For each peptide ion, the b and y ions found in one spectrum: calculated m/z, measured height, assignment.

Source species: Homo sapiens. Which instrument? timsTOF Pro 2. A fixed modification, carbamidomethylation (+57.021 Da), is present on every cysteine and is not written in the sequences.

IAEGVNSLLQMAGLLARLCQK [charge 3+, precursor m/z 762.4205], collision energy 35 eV
(274.647 7) y4^2
(314.171 88) b3
(371.193 41) b4
(630.849 90) y11^2
(694.879 50) y12^2
(704.387 33) y5
(751.421 75) y13^2
(775.424 71) y6
(807.963 83) y14^2
(851.479 75) y15^2
(888.508 30) y7
(897.504 46) b9
(908.500 100) y16^2
(958.034 84) y17^2
(986.545 76) y18^2
(1025.563 17) b10
(1051.066 73) y19^2
(1058.614 55) y9
(1086.585 96) y20^2
(1129.651 28) y10
(1388.750 35) y12

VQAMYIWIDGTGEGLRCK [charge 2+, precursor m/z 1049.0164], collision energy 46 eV
(299.171 72) b3
(430.212 100) b4
(593.275 84) b5
(633.350 63) y5
(706.359 46) b6
(762.393 67) y6
(819.414 77) y7
(977.483 99) y9
(1005.523 76) b8
(1092.510 93) y10
(1120.550 60) b9
(1205.594 62) y11
(1391.674 75) y12
(1504.758 57) y13
(1667.821 50) y14

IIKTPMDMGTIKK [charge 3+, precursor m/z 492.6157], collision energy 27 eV
(275.208 48) y2
(388.292 37) y3
(456.318 31) b4
(489.340 22) y4
(510.764 40) y9^2
(544.778 58) b10^2
(546.361 60) y5
(553.371 19) b5
(561.288 48) y10^2
(625.336 100) y11^2
(665.367 43) b12^2
(677.401 18) y6
(681.878 39) y12^2
(792.428 29) y7
(799.438 33) b7
(923.469 24) y8
(1020.522 21) y9
(1121.569 36) y10

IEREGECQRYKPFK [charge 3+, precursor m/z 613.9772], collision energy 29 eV
(391.234 50) y3
(528.278 76) b4
(714.342 44) b6
(725.349 100) b11^2
(847.409 70) b13^2
(966.552 27) y7

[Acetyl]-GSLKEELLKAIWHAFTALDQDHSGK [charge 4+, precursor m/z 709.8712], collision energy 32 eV
(291.166 64) y3
(300.155 75) b3
(428.225 44) y4
(556.322 51) b10^2
(557.293 34) b5
(609.791 100) y11^2
(645.310 100) y12^2
(713.839 72) y13^2
(786.338 22) y7
(799.420 56) b7
(863.421 47) y15^2
(899.422 49) y8
(912.504 30) b8
(969.528 48) b17^2
(970.459 43) y9
(1019.529 62) y18^2
(1071.506 44) y10
(1147.613 69) b20^2
(1218.575 19) y11
(1289.612 37) y12

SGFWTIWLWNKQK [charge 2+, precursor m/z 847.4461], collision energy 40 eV
(292.129 51) b3
(403.266 100) y3
(478.208 49) b4
(517.309 69) y4
(579.256 68) b5
(692.340 28) b6
(703.389 45) y5
(816.473 34) y6
(878.420 36) b7
(991.504 42) b8
(1002.552 87) y7
(1115.636 38) y8
(1216.684 52) y9
(1402.763 41) y10
(1419.721 36) b11

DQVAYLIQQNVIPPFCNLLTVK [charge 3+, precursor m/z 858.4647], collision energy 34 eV
(244.093 18) b2
(343.161 11) b3
(347.229 11) y3
(414.198 25) b4
(424.239 10) y7^2
(577.262 15) b5
(594.826 100) y10^2
(651.368 24) y11^2
(690.346 24) b6
(803.430 13) b7
(821.953 21) y14^2
(847.471 5) y7
(885.982 18) y15^2
(931.488 15) b8
(942.524 14) y16^2
(994.539 10) y8
(1059.547 15) b9
(1080.598 9) y18^2
(1091.592 13) y9
(1173.590 2) b10
(1188.645 47) y10
(1272.658 12) b11
(1301.729 9) y11
(1385.742 11) b12
(1400.797 6) y12
(1514.840 18) y13

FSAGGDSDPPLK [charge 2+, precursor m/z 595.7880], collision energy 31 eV
(235.108 34) b2
(357.250 37) y3
(363.166 45) b4
(454.302 100) y4
(622.247 20) b7
(656.361 25) y6
(737.274 22) b8
(771.388 38) y7
(828.410 55) y8
(834.326 30) b9
(885.431 86) y9
(956.468 61) y10
(1043.500 42) y11
(1044.463 16) b11

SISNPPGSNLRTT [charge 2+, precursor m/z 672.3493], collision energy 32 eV
(288.155 43) b3
(604.341 29) y5
(691.373 41) y6
(748.395 21) y7
(845.448 80) y8
(854.400 100) b9
(942.500 58) y9
(967.484 28) b10
(1056.543 19) y10
(1143.575 28) y11

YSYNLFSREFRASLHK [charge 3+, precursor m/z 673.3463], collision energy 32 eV
(414.166 51) b3
(429.751 100) y7^2
(494.272 77) y8^2
(528.209 86) b4
(802.936 56) y13^2
(867.934 79) b14^2
(884.468 64) y14^2
(927.984 79) y15^2
(936.463 56) b15^2
(987.537 49) y8
(1031.495 51) b8
(1160.537 22) b9

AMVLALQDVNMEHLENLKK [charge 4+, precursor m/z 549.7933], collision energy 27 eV
(302.153 40) b3
(599.359 39) b6
(628.327 100) y10^2
(631.377 55) y5
(677.861 44) y11^2
(735.375 51) y12^2
(783.394 52) b14^2
(799.404 87) y13^2
(842.444 32) b8
(855.946 58) y14^2
(948.006 52) y16^2

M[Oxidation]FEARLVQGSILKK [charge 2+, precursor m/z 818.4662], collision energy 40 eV
(645.429 100) y6
(764.376 73) b6
(863.444 36) b7
(991.503 38) b8
(1048.524 52) b9
(1135.556 47) b10
(1248.641 66) b11
(1361.725 63) b12